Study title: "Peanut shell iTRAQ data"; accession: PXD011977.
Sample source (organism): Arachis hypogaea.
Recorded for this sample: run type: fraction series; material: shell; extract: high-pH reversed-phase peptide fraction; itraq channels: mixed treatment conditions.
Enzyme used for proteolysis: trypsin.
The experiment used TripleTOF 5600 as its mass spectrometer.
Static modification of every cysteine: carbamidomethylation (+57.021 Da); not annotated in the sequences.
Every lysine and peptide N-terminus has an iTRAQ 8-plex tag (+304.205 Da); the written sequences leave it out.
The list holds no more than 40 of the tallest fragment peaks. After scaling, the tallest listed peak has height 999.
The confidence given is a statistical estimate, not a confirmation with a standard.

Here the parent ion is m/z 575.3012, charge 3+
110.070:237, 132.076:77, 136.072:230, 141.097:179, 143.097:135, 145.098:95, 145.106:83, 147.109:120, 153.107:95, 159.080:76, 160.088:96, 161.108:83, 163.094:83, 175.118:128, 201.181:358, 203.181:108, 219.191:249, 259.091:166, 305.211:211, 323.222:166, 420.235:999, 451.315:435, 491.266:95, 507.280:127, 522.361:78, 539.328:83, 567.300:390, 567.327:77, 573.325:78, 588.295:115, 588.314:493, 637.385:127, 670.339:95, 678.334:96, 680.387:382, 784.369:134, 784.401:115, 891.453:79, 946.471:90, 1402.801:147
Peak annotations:
175.118 y1 +R
491.266 y5
588.314 y6 +P
420.235 b1 +D
567.300 b2 +F
680.387 b3 +I
305.211 cleaved tag
Top hit: DFIVQGGDPTGTGR (fairly confident)
Molecular formula: C67[13C]7H118N21[15N]O25
Error: -1.5 ppm
Share of listed intensity explained: 37%
Bond coverage: 6 of 13
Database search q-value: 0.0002
Source protein: Peptidyl-prolyl cis-trans isomerase (Ahy_A06g028282, A0A444YPU8)
Organism: Arachis hypogaea
Observed mass: 1722.882 Da
Residues the ladder does not order: V4-D8, T10-G13